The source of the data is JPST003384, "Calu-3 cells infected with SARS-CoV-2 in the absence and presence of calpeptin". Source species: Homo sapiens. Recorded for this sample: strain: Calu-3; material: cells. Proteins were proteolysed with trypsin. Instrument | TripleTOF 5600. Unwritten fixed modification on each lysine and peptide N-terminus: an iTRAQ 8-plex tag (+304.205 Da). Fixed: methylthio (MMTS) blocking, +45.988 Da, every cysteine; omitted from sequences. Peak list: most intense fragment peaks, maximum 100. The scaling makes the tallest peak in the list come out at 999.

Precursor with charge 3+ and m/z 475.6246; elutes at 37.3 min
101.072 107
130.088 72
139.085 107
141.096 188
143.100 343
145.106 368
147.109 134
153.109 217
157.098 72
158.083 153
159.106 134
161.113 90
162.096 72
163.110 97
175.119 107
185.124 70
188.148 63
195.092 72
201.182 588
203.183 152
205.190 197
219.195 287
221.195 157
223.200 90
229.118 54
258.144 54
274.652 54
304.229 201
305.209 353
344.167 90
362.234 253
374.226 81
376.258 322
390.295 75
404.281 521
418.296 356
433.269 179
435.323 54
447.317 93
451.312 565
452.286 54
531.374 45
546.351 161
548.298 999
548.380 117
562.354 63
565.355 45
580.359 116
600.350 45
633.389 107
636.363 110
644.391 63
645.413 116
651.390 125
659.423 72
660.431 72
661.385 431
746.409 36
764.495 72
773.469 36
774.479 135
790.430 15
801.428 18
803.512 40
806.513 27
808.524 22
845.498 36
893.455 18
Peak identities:
101.072,imm Q
374.226,y4-NH3²⁺
433.269,b1
451.312,y1
548.298,b2
562.354,y2-H2O
580.359,y2
633.389,a3
651.390,y3
661.385,b3
764.495,y4
774.479,b4
845.498,b5
Potential peptides:
#1 QDLLAEK [99%]
Elemental formula: C49[13C]14H109N15[15N]2O19
Theoretical neutral mass: 1423.8496 Da
Matched intensity: 29%
Cleavages seen: 6 of 6
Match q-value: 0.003
Source protein: Guanine nucleotide-binding protein G(s) subunit alpha isoforms short (GNAS, P63092)